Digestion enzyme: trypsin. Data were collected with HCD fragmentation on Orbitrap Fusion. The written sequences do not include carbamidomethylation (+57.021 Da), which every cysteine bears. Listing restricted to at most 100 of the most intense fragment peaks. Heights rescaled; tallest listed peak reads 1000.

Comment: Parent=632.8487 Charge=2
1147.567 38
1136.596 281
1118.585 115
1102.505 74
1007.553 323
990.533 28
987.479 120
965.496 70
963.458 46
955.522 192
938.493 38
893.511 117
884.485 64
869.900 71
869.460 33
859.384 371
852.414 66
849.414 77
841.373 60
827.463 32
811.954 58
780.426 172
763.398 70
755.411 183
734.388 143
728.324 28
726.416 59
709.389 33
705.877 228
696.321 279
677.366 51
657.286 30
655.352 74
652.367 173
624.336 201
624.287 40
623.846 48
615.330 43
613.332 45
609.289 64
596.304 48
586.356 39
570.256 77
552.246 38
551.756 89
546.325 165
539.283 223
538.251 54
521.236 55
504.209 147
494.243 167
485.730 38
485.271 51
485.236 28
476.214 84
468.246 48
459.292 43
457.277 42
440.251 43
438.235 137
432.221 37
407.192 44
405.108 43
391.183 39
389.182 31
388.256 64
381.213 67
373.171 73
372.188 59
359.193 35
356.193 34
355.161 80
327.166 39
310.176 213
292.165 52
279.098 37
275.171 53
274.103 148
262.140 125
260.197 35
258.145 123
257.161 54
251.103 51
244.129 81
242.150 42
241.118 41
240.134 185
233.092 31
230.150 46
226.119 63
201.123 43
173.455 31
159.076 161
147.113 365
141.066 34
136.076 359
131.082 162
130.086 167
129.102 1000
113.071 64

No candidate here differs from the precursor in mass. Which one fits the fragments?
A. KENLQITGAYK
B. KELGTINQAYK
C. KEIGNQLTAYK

Candidate A: KENLQITGAYK. Looking at matched b and y ions, we get 19 for A, 9 for B and 9 for C.

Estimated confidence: 99%
Fragment assignments: y1-H2O (129.102), y1-NH3 (130.086), internal TG-CO (131.082), immonium Y (136.076), internal TG-H2O (141.066), y1 (147.113), internal TG (159.076), a2 (230.150), b2-H2O (240.134), b2-NH3 (241.118), internal LQ (242.150), b2 (258.145), y2-H2O (292.165), y2 (310.176), b3-NH3 (355.161), internal NLQ (356.193), b3 (372.188), y3 (381.213), y4 (438.235), a4 (457.277), b4-NH3 (468.246), internal ENLQ (485.236), b4 (485.271), y5 (539.283), b5-NH3 (596.304), b5 (613.332), precursor-H2O^2+ (623.846), precursor-NH3^2+ (624.336), y6 (652.367), b6-NH3 (709.389), b6 (726.416), y7-NH3 (763.398), y7 (780.426), b7 (827.463), b8 (884.485), y8 (893.511), b9-NH3 (938.493), b9 (955.522), y9-NH3 (990.533), y9 (1007.553), b10 (1118.585), y10 (1136.596)
Likely co-fragmented peptide: YDKYSAFEDK, 2+, precursor 633.29. Ions: y2 (262.140), b2 (279.098), y3 (391.183), b3 (407.192), y4 (538.251), b4 (570.256), y5 (609.289), b5 (657.286), y6 (696.321), b6 (728.324), y7 (859.384), y8 (987.479), y9 (1102.505)